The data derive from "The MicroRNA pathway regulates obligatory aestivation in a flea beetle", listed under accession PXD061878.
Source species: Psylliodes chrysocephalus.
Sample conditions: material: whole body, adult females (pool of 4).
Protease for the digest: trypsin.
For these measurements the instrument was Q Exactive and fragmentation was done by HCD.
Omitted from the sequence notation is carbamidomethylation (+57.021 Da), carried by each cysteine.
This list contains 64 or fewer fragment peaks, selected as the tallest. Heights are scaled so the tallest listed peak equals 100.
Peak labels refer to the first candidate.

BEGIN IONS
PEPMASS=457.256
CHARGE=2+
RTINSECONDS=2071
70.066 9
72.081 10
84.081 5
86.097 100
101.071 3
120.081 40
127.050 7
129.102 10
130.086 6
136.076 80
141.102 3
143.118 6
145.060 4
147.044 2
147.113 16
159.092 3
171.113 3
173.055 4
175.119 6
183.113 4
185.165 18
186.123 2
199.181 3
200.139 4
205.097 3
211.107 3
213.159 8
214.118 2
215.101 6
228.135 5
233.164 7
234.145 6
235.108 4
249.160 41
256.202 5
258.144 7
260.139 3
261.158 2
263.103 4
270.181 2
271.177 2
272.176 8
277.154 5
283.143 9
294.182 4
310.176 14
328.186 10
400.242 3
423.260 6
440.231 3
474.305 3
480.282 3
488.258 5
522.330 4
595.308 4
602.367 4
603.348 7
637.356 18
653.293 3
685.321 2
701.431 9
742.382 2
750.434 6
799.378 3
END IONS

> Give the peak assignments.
{"y1 +K": 147.113, "y2 +Y": 310.176, "y3 +L": 423.260, "y4 +V": 522.330, "y5 +D": 637.356, "y6 +I": 750.434, "b2 +YI": 277.154, "y1-H2O": 129.102, "y1-NH3": 130.086, "a2": 249.160, "internal VL-CO": 185.165, "internal VL": 213.159, "internal DV": 215.101, "internal IDV": 328.186, "Imm-V": 72.081, "Imm-K-NH3": 84.081, "Imm-L/I": 86.097, "Imm-Y": 136.076}

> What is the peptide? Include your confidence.
YIDVLYK [99%]

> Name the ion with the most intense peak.
The ion at m/z 86.097 is Imm-L/I, corresponding to the immonium ion of leucine or isoleucine.

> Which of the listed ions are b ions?
b2.

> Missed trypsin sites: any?
No site was missed.